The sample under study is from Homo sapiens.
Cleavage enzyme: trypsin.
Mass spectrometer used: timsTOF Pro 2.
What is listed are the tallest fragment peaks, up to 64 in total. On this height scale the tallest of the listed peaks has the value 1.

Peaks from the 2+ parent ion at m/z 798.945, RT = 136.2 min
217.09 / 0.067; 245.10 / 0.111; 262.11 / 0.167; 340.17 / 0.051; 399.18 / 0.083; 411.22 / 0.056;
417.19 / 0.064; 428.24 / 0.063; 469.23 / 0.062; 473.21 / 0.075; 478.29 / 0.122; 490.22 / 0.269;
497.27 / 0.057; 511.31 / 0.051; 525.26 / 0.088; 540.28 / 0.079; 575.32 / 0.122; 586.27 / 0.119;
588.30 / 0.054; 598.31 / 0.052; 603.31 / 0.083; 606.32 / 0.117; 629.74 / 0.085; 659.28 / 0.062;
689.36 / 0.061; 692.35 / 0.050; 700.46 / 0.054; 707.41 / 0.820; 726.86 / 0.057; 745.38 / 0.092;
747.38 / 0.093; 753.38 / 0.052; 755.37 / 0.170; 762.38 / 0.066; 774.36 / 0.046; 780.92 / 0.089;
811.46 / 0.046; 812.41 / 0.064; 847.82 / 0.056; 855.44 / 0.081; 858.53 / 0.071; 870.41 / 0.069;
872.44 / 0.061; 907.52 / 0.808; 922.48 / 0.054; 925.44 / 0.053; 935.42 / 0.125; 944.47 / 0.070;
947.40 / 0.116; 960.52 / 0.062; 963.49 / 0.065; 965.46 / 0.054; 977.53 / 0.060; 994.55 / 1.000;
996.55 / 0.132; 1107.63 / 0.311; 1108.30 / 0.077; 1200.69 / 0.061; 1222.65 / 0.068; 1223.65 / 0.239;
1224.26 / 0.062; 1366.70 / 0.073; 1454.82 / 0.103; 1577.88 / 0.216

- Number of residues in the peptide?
  The peptide has 14 residues.

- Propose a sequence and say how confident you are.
  1. FNLDLSTVTQAFLK, good

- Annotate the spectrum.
  262.11: b2 | 417.19: internal-DLST | 478.29: y4 | 490.22: b4 | 586.27: b5-NH3 | 603.31: b5 | 707.41: y6 | 774.36: b7-NH3 | 872.44: b8-H2O | 907.52: y8 | 977.53: y9-NH3 | 994.55: y9 | 1107.63: y10 | 1222.65: y11